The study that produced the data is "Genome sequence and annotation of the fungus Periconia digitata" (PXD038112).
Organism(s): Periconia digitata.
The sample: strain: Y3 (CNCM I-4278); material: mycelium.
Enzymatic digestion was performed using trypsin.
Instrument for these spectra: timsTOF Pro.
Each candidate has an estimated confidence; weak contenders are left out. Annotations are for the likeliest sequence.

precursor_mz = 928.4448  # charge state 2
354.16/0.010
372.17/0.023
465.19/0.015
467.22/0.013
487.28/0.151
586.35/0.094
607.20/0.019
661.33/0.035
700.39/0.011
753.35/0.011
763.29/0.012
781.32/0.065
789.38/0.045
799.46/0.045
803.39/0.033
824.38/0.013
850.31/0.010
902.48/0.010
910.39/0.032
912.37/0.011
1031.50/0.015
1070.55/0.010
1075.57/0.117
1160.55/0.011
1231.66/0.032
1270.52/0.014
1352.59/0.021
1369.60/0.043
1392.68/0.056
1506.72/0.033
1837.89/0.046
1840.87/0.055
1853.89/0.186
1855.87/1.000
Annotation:
- 487.28: y5+
- 586.35: y6+
- 799.46: y8+
- 1075.57: y10+
- 1231.66: y12+
- 1506.72: y14+
- 803.39: y15++
- 465.19: b4+
- 781.32: b7+
- 1270.52: b11+
- 1369.60: b12+
- 763.29: b7-H2O+
- 1352.59: b12-NH3+
- 1855.87: prec+
Rank 1: YSVDC[Carbamidomethyl]GVFENVVPAATK [99%]
Theoretical neutral mass: 1854.8822 Da | Measured neutral mass: 1854.875 Da | Order not fixed by the main ion series: Y1-S2, G6-V7, F8-E9, N10-V11, P13-K17